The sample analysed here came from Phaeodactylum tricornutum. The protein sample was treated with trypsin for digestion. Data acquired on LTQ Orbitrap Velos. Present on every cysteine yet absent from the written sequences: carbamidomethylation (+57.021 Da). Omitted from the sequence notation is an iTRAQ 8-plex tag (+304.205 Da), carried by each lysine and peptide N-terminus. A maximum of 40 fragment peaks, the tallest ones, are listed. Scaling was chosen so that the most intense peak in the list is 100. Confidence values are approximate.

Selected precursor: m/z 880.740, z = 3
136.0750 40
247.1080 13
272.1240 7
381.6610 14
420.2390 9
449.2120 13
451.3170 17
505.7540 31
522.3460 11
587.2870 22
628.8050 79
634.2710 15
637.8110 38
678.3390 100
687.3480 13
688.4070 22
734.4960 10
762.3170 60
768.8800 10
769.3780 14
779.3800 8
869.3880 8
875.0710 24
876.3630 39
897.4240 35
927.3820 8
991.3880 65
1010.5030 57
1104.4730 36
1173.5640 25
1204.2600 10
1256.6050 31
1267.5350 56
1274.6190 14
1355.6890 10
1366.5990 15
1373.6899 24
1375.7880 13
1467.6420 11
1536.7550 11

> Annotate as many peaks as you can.
y7: 762.3170
y7^2: 381.6610
y8 +N: 876.3630
y9 +D: 991.3880
y10 +L: 1104.4730
y11 +Y: 1267.5350
y11^2: 634.2710
y12 +V: 1366.5990
y13 +T: 1467.6420
b1 +D: 420.2390
b5: 897.4240
b6 +L: 1010.5030
b7 +Y: 1173.5640
b8 +T: 1274.6190
b9 +V: 1373.6899
b10 +Y: 1536.7550
b8-18: 1256.6050
b9-18: 1355.6890
parent-17^3: 875.0710
Y immonium: 136.0750

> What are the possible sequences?
DYADQLYTVYLDNPNDM(ox)GGR [secure, 99%]

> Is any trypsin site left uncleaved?
Missed sites: 0.

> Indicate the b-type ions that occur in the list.
b1, b5, b6, b7, b8, b9 and b10.

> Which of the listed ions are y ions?
y7, y8, y9, y10, y11, y12 and y13.